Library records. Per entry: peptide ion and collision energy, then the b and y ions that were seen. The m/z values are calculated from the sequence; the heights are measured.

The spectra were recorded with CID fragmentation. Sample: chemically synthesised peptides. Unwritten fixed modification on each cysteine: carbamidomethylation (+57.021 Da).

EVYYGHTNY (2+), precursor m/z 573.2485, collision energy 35
182.081 14.0 (y1)
229.118 12.0 (b2)
296.124 4.0 (y2)
375.166 4.0 (b6^2)
377.661 7.0 (y6^2)
392.182 7.0 (b3)
397.172 5.0 (y3)
459.193 97.0 (y7^2)
482.712 7.0 (b8^2)
534.231 5.0 (y4)
555.245 79.0 (b4)
591.252 100.0 (y5)
749.325 2.0 (b6)
754.315 65.0 (y6)
850.373 2.0 (b7)
917.379 54.0 (y7)
964.416 6.0 (b8)

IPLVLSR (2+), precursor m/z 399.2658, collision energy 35
211.144 10.0 (b2)
262.151 2.0 (y2)
294.197 2.0 (y5^2)
324.228 3.0 (b3)
342.724 100.0 (y6^2)
375.235 11.0 (y3)
423.297 3.0 (b4)
474.303 12.0 (y4)
587.388 23.0 (y5)
684.440 14.0 (y6)

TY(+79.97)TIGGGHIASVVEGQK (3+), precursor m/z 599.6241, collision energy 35
330.190 2.0 (y6^2)
332.193 12.0 (y3)
345.085 34.0 (b2)
373.706 6.0 (y7^2)
409.224 9.0 (y8^2)
434.173 82.0 (b8^2)
446.132 29.0 (b3)
461.235 9.0 (y4)
465.766 3.0 (y9^2)
490.716 40.0 (b9^2)
526.234 24.0 (b10^2)
534.296 12.0 (y10^2)
559.216 17.0 (b4)
560.304 48.0 (y5)
562.807 14.0 (y11^2)
569.750 20.0 (b11^2)
591.317 44.0 (y12^2)
616.238 3.0 (b5)
619.828 65.0 (y13^2)
659.372 10.0 (y6)
668.818 6.0 (b13^2)
673.259 14.0 (b6)
676.370 35.0 (y14^2)
726.894 100.0 (y15^2)
730.281 3.0 (b7)
733.340 7.0 (b14^2)
746.404 40.0 (y7)
761.851 6.0 (b15^2)
817.441 88.0 (y8)
825.880 9.0 (b16^2)
848.409 16.0 (y16^2)
867.340 11.0 (b8)
930.525 19.0 (y9)
980.424 3.0 (b9)
1051.461 8.0 (b10)
1238.649 2.0 (y13)

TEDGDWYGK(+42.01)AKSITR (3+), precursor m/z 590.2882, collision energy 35
231.098 7.0 (b2)
346.124 2.0 (b3)
451.775 3.0 (y8^2)
476.283 1.0 (y4)
518.173 1.0 (b5)
533.306 5.0 (y9^2)
626.346 9.0 (y10^2)
683.859 3.0 (y11^2)
712.370 9.0 (y12^2)
769.884 100.0 (y13^2)
834.405 3.0 (y14^2)

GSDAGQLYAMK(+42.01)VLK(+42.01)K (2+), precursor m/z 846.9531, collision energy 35
317.218 19.0 (y2)
331.125 2.0 (b4)
388.146 1.0 (b5)
430.302 22.0 (y3)
516.205 9.0 (b6)
529.371 30.0 (y4)
532.812 3.0 (y8^2)
629.289 20.0 (b7)
653.384 1.0 (y10^2)
681.894 4.0 (y11^2)
688.848 1.0 (b13^2)
699.476 34.0 (y5)
717.413 7.0 (y12^2)
773.900 17.0 (b14^2)
774.926 13.0 (y13^2)
792.352 24.0 (b8)
818.442 12.0 (y14^2)
830.517 49.0 (y6)
863.389 9.0 (b9)
901.554 67.0 (y7)
994.430 16.0 (b10)
1064.617 100.0 (y8)
1164.535 25.0 (b11)
1177.701 45.0 (y9)
1263.604 23.0 (b12)
1305.760 8.0 (y10)
1362.781 11.0 (y11)
1376.688 25.0 (b13)
1433.818 2.0 (y12)
1546.793 30.0 (b14)

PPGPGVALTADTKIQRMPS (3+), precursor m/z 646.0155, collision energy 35
203.103 7.0 (y2)
252.134 1.0 (b3)
334.143 2.0 (y3)
366.197 2.0 (y6^2)
430.245 9.0 (y7^2)
480.768 56.0 (y8^2)
490.244 10.0 (y4)
505.277 6.0 (b6)
538.282 4.0 (y9^2)
573.800 8.0 (y10^2)
576.314 9.0 (b7)
603.330 6.0 (b13^2)
618.303 100.0 (y5)
624.324 7.0 (y11^2)
659.872 6.0 (b14^2)
680.866 6.0 (y12^2)
689.398 10.0 (b8)
716.385 13.0 (y13^2)
723.901 5.0 (b15^2)
731.387 54.0 (y6)
765.919 4.0 (y14^2)
790.446 6.0 (b9)
794.430 5.0 (y15^2)
801.952 7.0 (b16^2)
842.956 16.0 (y16^2)
859.482 13.0 (y7)
861.483 7.0 (b10)
867.472 64.0 (b17^2)
871.467 21.0 (y17^2)
915.998 3.0 (b18^2)
919.993 24.0 (y18^2)
960.530 4.0 (y8)
976.510 47.0 (b11)
1075.556 2.0 (y9)
1077.557 6.0 (b12)
1146.594 1.0 (y10)
1205.652 2.0 (b13)
1247.641 1.0 (y11)

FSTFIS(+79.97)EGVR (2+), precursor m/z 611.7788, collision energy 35
175.119 9.0 (y1)
235.108 19.0 (b2)
274.187 18.0 (y2)
314.129 2.0 (y5^2)
331.209 37.0 (y3)
336.155 10.0 (b3)
370.671 6.0 (y6^2)
444.205 20.0 (y7^2)
460.251 30.0 (y4)
483.224 27.0 (b4)
494.729 49.0 (y8^2)
538.245 12.0 (y9^2)
596.308 49.0 (b5)
627.250 100.0 (y5)
740.334 63.0 (y6)
763.306 10.0 (b6)
887.402 51.0 (y7)
892.349 6.0 (b7)
949.370 19.0 (b8)
988.450 44.0 (y8)
1048.439 6.0 (b9)
1075.482 12.0 (y9)